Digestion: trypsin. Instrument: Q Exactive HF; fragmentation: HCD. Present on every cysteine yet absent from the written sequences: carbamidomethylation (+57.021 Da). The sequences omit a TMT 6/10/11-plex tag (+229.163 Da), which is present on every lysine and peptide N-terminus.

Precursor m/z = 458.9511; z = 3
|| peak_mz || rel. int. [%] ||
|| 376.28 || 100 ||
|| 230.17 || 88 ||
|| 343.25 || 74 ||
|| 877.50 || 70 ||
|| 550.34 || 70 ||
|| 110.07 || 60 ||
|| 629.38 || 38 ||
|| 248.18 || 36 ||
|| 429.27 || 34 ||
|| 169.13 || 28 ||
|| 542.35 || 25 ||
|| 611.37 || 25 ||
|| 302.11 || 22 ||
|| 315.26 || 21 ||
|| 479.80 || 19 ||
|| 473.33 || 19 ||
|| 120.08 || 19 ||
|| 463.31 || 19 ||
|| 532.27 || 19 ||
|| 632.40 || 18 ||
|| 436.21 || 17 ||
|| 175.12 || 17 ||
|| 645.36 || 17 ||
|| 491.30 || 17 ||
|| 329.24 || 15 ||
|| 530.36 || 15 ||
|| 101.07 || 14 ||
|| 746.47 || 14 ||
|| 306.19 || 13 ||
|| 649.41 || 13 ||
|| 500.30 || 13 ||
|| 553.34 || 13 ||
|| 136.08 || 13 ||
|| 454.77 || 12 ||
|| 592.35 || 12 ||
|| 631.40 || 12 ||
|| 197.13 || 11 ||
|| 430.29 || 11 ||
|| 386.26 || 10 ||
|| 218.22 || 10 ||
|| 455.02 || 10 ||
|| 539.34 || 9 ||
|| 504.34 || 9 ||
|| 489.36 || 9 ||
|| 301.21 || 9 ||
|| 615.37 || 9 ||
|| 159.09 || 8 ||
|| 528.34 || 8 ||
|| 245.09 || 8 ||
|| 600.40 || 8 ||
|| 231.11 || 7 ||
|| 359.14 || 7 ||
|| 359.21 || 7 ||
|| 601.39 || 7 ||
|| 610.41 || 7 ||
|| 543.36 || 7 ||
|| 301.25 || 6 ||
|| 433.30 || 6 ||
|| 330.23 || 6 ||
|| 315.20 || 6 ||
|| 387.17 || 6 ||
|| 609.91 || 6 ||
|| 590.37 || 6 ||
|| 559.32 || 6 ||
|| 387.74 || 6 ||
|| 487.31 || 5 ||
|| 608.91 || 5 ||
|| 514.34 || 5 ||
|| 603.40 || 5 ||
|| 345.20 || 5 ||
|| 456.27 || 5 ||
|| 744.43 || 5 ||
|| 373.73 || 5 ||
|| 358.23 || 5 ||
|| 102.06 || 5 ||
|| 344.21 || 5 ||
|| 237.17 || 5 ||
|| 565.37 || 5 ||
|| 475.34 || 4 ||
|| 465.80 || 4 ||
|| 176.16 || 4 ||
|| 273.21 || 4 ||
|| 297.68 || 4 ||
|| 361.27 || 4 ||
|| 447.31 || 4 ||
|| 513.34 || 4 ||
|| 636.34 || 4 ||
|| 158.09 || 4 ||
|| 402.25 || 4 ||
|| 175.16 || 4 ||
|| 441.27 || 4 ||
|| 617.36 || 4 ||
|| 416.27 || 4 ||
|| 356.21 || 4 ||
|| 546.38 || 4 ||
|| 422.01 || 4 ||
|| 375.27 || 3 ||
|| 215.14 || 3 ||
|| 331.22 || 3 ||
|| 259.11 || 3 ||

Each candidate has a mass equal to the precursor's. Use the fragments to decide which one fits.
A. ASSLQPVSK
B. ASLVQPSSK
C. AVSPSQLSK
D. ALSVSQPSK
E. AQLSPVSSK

Answer: E

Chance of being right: 99%
Ions assigned:
  376.28 y1
  463.31 y2
  550.34 y3
  649.41 y4
  746.47 y5
  373.73 y5++
  301.21 b1
  429.27 b2
  542.35 b3
  629.38 b4
  631.40 y4-H2O
  611.37 b4-H2O
  273.21 a1
  601.39 a4
  101.07 Q immonium
  230.17 intact tag